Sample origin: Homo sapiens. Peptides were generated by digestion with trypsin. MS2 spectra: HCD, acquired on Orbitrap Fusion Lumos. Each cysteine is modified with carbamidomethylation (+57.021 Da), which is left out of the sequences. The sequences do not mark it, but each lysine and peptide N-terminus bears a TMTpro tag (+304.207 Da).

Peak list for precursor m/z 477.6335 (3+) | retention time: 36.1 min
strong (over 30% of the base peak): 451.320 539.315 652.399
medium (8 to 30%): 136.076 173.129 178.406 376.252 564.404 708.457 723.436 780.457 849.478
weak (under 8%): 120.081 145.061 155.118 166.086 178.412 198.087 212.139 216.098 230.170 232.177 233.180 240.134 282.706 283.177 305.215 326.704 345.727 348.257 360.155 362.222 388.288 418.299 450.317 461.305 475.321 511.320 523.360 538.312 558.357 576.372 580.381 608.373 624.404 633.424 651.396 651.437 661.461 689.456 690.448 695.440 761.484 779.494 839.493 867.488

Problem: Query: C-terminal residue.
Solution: Lysine, symbol K.

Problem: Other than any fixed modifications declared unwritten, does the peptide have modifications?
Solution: No, none.

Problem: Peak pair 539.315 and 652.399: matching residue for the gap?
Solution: With a residue mass of 113.084, leucine or isoleucine (L/I) matches the gap of 113.084.

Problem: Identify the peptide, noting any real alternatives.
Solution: AYLAGSIK - 99%

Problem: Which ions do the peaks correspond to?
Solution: 451.320 (y1); 539.315 (b2); 652.399 (b3); 376.252 (b1); 564.404 (y2); 723.436 (b4); 849.478 (b6-H2O); 708.457 (y4); 780.457 (b5); 136.076 (immonium Y); 511.320 (a2); 305.215 (intact tag); 624.404 (a3); 867.488 (b6); 651.437 (y3); 690.448 (y4-H2O); 198.087 (internal-AGS-H2O); 839.493 (a6); 348.257 (a1); 282.706 (y2++); 779.494 (y5); 761.484 (y5-H2O); 695.440 (a4); 345.727 (y4-H2O++); 216.098 (internal-AGS); 145.061 (internal-GS); 633.424 (y3-H2O)

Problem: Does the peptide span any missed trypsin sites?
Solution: Missed sites: 0.

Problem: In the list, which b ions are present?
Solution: b1, b2, b3, b4, b5 and b6.

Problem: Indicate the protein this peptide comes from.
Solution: DENN domain-containing protein 10 (DENND10, Q8TCE6), residues 153 to 160.